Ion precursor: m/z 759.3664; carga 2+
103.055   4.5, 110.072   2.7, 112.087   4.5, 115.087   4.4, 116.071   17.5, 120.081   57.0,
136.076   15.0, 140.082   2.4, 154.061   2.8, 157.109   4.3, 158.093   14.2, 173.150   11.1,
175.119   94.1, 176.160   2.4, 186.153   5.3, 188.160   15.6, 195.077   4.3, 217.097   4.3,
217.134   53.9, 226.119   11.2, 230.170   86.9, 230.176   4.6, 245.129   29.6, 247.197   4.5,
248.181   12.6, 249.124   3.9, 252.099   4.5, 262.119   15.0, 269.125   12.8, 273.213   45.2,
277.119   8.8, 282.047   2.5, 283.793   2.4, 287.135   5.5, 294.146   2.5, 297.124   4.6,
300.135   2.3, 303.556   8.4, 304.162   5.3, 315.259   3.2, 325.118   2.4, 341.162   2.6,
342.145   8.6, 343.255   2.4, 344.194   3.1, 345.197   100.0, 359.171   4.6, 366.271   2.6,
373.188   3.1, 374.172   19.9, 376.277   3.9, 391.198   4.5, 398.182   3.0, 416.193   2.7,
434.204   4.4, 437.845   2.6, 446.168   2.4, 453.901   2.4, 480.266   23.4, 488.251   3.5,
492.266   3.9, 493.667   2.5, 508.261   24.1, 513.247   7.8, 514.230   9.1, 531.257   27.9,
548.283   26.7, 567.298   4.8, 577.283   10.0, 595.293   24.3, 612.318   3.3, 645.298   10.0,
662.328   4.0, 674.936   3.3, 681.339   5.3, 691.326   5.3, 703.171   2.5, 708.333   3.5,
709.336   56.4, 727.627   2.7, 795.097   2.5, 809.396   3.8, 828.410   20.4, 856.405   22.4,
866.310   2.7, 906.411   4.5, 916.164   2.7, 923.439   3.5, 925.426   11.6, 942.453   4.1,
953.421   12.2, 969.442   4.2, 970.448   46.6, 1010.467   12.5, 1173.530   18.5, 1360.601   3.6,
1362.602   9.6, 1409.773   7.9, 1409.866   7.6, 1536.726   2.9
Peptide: (tmt)-DYSNFNPFER - 0.99
Modified residues: a TMT 6/10/11-plex tag on the N-terminus
Molecular formula: C66[13C]4H97N16[15N]O21
Theoretical neutral mass: 1516.7149 Da
Explained intensity: 72%
Cleavages seen: 8 of 9
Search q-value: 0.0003
Precursor neutral mass: 1516.718 Da
Fragment annotation: y(1) at 175.119, y(2) at 304.162, y(4) at 548.283, y(5) at 662.328, y(6) at 809.396, y(7) at 923.439, y(8) at 1010.467, y(9) at 1173.530, b(1) at 345.197, b(2) at 508.261, b(3) at 595.293, b(4) at 709.336, b(5) at 856.405, b(6) at 970.448, y(1)-H2O at 157.109, y(1)-NH3 at 158.093, y(2)-NH3 at 287.135, y(3)-NH3 at 434.204, y(4)-NH3 at 531.257, y(5)-NH3 at 645.298, y(7)-NH3 at 906.411, b(3)-H2O at 577.283, b(4)-H2O at 691.326, b(6)-NH3 at 953.421, a(2) at 480.266, a(3) at 567.298, a(4) at 681.339, a(5) at 828.410, a(6) at 942.453, internal PF-CO at 217.134, internal PF at 245.129, internal FE-CO at 249.124, internal NF at 262.119, internal FE at 277.119, internal FNP at 359.171, internal PFE at 374.172, imm. R-NH3 at 112.087, imm. F at 120.081, imm. Y at 136.076, whole tag at 230.170

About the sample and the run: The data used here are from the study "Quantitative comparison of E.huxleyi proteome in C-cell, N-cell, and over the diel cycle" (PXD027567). Organism: Emiliania huxleyi. Digestion was done with trypsin. Instrument: Q Exactive HF; fragmentation: HCD.